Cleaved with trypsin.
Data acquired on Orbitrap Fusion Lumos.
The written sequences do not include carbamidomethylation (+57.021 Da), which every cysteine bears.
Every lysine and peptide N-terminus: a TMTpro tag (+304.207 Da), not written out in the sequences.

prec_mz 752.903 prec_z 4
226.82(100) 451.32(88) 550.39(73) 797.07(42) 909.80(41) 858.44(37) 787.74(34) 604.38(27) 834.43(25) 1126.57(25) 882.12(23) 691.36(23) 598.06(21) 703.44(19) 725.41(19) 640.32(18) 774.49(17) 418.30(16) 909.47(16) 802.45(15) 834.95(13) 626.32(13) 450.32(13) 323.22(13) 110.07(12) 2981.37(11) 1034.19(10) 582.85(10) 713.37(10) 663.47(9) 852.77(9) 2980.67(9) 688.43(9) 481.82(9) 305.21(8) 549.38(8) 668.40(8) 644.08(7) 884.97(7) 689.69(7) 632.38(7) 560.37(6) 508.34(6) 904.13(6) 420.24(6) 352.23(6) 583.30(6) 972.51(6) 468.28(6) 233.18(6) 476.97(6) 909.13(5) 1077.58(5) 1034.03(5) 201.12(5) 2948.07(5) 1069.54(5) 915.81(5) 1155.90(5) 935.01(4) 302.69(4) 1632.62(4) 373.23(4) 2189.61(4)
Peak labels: 481.82 = y5++; 582.85 = y7++; 632.38 = y8++; 884.97 = y13++; 418.30 = b1+; 604.38 = b2+; 703.44 = b3+; 774.49 = b4+; 1077.58 = b7+; 305.21 = tag ion
Suggested sequence: LWVASTDYTGEM[+15.9949]AVSDEILKR, very likely, 90%
Modified residues: oxidation on M12 | Formula: C121[13C]14H216N28[15N]4O42S | Calculated monoisotopic mass: 3007.5822 Da | Intensity explained: 13% | Cleavages seen: 9 of 20 | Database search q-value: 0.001 | Neutral mass: 3007.583 Da | Residues whose order the peaks leave open: S5-D7, T9-A13, S15-D16, E17-R21